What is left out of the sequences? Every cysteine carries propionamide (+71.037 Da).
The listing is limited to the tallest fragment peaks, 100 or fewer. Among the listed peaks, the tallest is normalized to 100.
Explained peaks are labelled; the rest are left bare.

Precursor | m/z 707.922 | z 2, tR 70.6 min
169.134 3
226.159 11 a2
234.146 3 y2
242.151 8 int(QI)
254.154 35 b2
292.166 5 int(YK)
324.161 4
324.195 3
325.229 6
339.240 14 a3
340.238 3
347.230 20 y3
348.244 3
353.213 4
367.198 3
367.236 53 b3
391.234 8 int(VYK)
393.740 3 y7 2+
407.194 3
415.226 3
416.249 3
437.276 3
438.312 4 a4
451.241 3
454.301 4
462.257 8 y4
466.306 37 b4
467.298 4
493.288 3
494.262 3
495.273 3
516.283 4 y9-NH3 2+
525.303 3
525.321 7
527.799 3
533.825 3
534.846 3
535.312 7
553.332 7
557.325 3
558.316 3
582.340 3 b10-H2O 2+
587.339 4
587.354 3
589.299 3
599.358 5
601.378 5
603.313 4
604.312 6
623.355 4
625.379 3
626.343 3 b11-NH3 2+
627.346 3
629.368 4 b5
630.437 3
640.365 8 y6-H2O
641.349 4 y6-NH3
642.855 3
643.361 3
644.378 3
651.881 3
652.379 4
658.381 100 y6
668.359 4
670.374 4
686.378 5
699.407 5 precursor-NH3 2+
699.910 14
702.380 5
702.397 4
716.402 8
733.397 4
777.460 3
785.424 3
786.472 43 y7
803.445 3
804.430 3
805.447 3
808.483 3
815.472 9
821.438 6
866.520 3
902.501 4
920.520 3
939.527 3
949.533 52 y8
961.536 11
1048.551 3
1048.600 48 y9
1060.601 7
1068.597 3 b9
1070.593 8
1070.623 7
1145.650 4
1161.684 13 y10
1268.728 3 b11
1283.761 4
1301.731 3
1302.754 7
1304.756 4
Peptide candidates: {"(+26.02)-VQIVYKPVDLSK": 0.90}
Modified residues: an acetaldehyde adduct on the N-terminus
Monoisotopic mass: 1413.8232 Da
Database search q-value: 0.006

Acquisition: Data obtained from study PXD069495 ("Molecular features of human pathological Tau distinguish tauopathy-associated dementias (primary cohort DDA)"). The sample derives from Homo sapiens. Sample conditions: material: cerebral cortex; clinical group: Alzheimer disease; extract: sarkosyl-insoluble fraction. Digested with trypsin. Acquisition instrument: timsTOF Pro.